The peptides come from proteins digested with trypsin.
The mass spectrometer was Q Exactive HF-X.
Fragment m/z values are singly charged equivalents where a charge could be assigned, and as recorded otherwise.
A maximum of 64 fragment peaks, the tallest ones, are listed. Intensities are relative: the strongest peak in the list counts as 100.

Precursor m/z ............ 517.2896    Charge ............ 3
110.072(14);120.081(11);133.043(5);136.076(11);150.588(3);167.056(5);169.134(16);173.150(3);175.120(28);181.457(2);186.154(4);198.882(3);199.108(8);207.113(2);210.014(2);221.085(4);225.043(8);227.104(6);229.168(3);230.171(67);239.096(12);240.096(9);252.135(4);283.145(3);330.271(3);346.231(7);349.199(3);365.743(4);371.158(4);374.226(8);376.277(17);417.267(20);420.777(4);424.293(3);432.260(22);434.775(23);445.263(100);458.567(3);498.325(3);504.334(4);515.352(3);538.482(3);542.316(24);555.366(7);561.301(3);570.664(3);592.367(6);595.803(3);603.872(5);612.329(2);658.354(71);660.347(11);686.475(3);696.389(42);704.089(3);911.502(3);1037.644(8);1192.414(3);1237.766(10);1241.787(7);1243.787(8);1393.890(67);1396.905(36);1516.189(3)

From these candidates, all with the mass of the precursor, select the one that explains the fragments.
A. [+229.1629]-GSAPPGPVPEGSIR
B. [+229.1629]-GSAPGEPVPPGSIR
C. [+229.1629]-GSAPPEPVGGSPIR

Option A: [+229.1629]-GSAPPGPVPEGSIR. The matched b and y ions number 9 for A, 5 for B and 5 for C.

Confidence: 99%
Fragment annotation: [(175.120, "y1"), (432.260, "y4"), (561.301, "y5"), (658.354, "y6"), (911.502, "y9"), (374.226, "b2"), (445.263, "b3"), (542.316, "b4"), (696.389, "b6"), (346.231, "a2"), (417.267, "a3"), (199.108, "internal PE-CO"), (227.104, "internal PE"), (252.135, "internal PPG"), (371.158, "internal PEGS"), (230.171, "tag ion")]